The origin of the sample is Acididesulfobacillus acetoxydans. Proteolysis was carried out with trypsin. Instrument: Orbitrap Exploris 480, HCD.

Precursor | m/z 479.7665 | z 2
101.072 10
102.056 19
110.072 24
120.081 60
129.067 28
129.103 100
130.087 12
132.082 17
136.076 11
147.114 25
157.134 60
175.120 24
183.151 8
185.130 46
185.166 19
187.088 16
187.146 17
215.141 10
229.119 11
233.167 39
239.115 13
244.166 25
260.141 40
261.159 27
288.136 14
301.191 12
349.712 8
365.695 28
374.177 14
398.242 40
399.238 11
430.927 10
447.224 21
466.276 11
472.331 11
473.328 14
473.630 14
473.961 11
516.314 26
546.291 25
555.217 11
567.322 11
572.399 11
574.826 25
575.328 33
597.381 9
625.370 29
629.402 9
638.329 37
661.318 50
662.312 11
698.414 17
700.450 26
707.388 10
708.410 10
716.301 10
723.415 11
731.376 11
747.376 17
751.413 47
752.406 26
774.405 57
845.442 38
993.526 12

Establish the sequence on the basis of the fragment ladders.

With m/z 479.7665 and charge 2+, the precursor has a neutral mass of 957.518 Da.

Reading from the C-terminal end, the y series starts at water plus a proton (19.018):
y1 147.114: +128.096 = K
y2 261.159: +114.045 = N
y? 447.224: +186.065 = a gap consistent with W, or A + D, or E + G
y? 546.291: +99.067 = V
y? 661.318: +115.027 = D
y? 774.405: +113.087 = L/I
y? 845.442: +71.037 = A
Subtract the last y ion from the whole peptide (MH+): 113.08 = L/I

Together the steps give LALDV(186.065 Da)NK, with each open stretch written as its mass. Mass does not tell L from I, so L stands for either.

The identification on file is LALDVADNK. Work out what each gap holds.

186.065 Da is AD, whose residues add up to 186.064.
Whole peptide: calculated 957.513 Da, measured 957.518.

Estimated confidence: near certain
Assigned peaks: 147.114 [y1]; 261.159 [y2]; 447.224 [y4]; 546.291 [y5]; 661.318 [y6]; 774.405 [y7]; 845.442 [y8]; 185.130 [b2]; 129.103 [y1-H2O]; 130.087 [y1-NH3]; 157.134 [a2]